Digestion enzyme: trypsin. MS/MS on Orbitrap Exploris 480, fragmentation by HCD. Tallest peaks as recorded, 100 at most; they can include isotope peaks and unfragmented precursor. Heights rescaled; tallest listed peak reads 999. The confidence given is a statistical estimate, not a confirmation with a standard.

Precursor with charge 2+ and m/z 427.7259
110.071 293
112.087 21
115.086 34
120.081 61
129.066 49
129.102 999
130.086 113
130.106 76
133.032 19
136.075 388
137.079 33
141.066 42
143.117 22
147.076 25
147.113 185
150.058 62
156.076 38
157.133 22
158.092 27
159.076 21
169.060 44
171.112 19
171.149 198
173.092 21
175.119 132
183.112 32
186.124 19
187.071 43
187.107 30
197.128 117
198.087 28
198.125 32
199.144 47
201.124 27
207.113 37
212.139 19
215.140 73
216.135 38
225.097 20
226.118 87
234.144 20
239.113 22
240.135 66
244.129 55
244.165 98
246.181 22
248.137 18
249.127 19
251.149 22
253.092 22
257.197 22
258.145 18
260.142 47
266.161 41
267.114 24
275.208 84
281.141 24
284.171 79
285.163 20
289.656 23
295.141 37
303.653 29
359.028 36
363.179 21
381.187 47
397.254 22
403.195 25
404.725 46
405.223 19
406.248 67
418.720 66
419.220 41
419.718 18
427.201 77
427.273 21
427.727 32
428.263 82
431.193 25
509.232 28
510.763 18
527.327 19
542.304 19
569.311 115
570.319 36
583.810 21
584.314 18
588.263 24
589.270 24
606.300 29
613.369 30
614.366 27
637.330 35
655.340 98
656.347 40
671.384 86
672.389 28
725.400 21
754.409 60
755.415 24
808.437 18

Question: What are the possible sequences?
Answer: EGVYMKK
Est. probability: 0.98

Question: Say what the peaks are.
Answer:
147.113 → y1 +K
275.208 → y2 +K
406.248 → y3 +M
569.311 → y4 +Y
725.400 → y6 +GV
187.071 → b2 +EG
129.102 → y1-H2O
130.086 → y1-NH3
257.197 → y2-H2O
169.060 → b2-H2O
431.193 → b4-H2O
159.076 → a2
258.145 → a3
418.720 → p-H2O^2+
427.727 → p^2+
136.075 → imm(Y)
130.106 → y1-H2O iso1
137.079 → imm(Y) iso1
419.220 → p-H2O^2+ iso1
419.718 → p-H2O^2+ iso2
570.319 → y4 iso1